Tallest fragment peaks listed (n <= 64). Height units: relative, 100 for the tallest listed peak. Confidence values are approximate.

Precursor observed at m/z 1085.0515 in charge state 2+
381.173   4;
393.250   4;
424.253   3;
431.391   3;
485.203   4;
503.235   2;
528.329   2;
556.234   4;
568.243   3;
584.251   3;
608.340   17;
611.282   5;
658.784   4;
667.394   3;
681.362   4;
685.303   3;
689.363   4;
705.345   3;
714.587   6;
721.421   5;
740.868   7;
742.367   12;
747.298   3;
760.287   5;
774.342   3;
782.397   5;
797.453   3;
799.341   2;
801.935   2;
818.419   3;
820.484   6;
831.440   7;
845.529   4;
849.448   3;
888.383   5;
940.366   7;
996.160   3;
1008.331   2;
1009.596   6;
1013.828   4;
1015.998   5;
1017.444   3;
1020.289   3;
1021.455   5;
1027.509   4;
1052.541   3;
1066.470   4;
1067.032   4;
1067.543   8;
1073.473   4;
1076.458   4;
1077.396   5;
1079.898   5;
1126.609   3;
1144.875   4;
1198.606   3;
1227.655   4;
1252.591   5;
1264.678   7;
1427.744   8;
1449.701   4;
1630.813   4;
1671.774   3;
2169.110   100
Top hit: NLEGSQIYEDSIVLQSVFK
Probability: 90%
Modifications: none | Theoretical neutral mass: 2168.1001 Da | Error: -5.4 ppm | Backbone bonds with an ion: 6 of 18 | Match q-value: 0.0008 | Species: Homo sapiens | Peptide ends: one end was not made by the enzyme
Matched peaks:
- y3 +VFK, 393.250
- y5 +QS, 608.340
- y6 +L, 721.421
- y7 +V, 820.484
- y11, 1264.678
- y12 +Y, 1427.744
- b7, 742.367
- b6-H2O, 611.282
- b9-NH3, 1017.444
- precursor, 2169.110

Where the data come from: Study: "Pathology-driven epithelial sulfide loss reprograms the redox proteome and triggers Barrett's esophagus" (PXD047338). In terms of species, the sample is from Homo sapiens. Conditions of this sample: material: esophageal biopsy. Digestion enzyme: trypsin. Spectra from timsTOF Pro 2.